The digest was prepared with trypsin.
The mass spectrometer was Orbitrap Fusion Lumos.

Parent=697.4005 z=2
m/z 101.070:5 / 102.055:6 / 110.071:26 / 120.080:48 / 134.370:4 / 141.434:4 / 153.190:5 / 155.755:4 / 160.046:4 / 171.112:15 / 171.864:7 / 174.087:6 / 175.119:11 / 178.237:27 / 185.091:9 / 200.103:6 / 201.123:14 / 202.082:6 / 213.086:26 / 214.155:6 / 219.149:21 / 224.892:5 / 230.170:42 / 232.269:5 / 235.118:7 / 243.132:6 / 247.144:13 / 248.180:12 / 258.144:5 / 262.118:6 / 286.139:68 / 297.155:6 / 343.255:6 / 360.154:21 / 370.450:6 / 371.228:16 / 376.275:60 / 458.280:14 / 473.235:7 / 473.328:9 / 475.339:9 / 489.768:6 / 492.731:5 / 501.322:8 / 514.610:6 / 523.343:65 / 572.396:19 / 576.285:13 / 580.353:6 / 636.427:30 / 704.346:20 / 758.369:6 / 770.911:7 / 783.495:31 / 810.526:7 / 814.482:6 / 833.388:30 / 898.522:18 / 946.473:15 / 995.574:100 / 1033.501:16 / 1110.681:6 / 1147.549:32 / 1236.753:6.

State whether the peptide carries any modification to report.
Yes, list a TMT 6/10/11-plex tag on K10.

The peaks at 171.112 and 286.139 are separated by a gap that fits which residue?
gap=115.027; residue=aspartate (D); residue mass=115.027

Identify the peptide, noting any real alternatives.
1. LGDIPDFLFK[TMT6plex] (prob. 99%)

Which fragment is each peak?
F immonium = 120.080; b2+ = 171.112; internal-PD-CO = 185.091; internal-PD = 213.086; whole tag = 230.170; a3+ = 258.144; b3+ = 286.139; internal-PDF = 360.154; y1+ = 376.275; internal-IPDF = 473.235; y2+ = 523.343; y3+ = 636.427; b7+ = 758.369; y4+ = 783.495; y5+ = 898.522; y6+ = 995.574

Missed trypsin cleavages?
None present.

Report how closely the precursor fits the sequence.
Calculated m/z 697.4001 implies an error of +0.6 ppm.

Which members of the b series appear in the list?
b2, b3 and b7.